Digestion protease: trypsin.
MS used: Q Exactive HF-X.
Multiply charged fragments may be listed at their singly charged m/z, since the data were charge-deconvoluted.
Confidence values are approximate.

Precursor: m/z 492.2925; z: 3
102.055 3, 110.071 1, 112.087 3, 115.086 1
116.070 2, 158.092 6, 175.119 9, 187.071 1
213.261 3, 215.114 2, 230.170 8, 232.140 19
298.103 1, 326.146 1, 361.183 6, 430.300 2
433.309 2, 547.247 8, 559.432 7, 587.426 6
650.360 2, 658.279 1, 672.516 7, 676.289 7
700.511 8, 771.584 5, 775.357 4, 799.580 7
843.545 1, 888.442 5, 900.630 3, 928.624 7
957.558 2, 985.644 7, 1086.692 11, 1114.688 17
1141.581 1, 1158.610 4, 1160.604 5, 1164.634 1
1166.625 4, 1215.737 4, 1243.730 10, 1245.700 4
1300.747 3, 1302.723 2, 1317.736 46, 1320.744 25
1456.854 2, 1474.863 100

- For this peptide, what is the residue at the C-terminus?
  That is arginine (R).

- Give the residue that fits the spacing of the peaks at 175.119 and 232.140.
  Peak-to-peak difference 57.021; matches glycine (G), residue mass 57.021.

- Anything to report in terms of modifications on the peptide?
  Yes, the following: a TMT 6/10/11-plex tag on the N-terminus and a TMT 6/10/11-plex tag on K1.

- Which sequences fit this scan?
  {"(+229.16)-K(+229.16)LVEGEEGR": "99%"}

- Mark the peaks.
  175.119 y1 | 232.140 y2 | 361.183 y3 | 547.247 y5 | 676.289 y6 | 775.357 y7 | 888.442 y8 | 587.426 b1 | 700.511 b2 | 799.580 b3 | 928.624 b4 | 985.644 b5 | 1114.688 b6 | 1243.730 b7 | 1300.747 b8 | 158.092 y1-NH3 | 215.114 y2-NH3 | 658.279 y6-H2O | 559.432 a1 | 672.516 a2 | 771.584 a3 | 900.630 a4 | 1086.692 a6 | 1215.737 a7 | 1474.863 prec | 102.055 imm E | 112.087 imm R-NH3 | 230.170 cleaved tag

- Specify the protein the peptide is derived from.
  Keratin, type II cytoskeletal 80 (KRT80, Q6KB66), residues 385 to 393.

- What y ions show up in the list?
  y1, y2, y3, y5, y6, y7 and y8.

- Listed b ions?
  b1, b2, b3, b4, b5, b6, b7 and b8.

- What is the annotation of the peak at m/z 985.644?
  At m/z 985.644 the ion is b5, which denotes the first 5 residues (KLVEG), charge 1+.